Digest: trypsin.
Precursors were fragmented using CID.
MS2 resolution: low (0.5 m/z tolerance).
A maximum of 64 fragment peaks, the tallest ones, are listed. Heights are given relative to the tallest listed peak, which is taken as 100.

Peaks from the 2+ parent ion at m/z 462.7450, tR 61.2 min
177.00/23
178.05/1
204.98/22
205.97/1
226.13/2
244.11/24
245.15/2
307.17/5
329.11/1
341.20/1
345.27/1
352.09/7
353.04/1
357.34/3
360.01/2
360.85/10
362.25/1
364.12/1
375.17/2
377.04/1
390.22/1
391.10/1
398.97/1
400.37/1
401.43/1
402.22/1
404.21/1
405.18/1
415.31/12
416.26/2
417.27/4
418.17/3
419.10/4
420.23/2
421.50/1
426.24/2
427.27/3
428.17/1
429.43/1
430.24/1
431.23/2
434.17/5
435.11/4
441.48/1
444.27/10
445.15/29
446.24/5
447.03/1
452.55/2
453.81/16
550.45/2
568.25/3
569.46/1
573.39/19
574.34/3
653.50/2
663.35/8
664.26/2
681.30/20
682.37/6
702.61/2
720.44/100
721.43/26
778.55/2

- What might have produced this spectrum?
  GFFDTIPK
Confidence in the match: 0.99

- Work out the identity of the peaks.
  244.11: y2, 357.34: y3, 573.39: y5, 720.44: y6, 360.85: y6(2+), 434.17: y7(2+), 204.98: b2, 352.09: b3, 568.25: b5, 681.30: b6, 226.13: y2-H2O, 663.35: b6-H2O, 177.00: a2, 453.81: p-H2O(2+), 353.04: b3 M+1, 574.34: y5 M+1, 664.26: b6-H2O M+1, 682.37: b6 M+1, 721.43: y6 M+1

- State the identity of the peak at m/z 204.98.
  It is b2 at m/z 204.98: the first 2 residues (GF), charge 1+.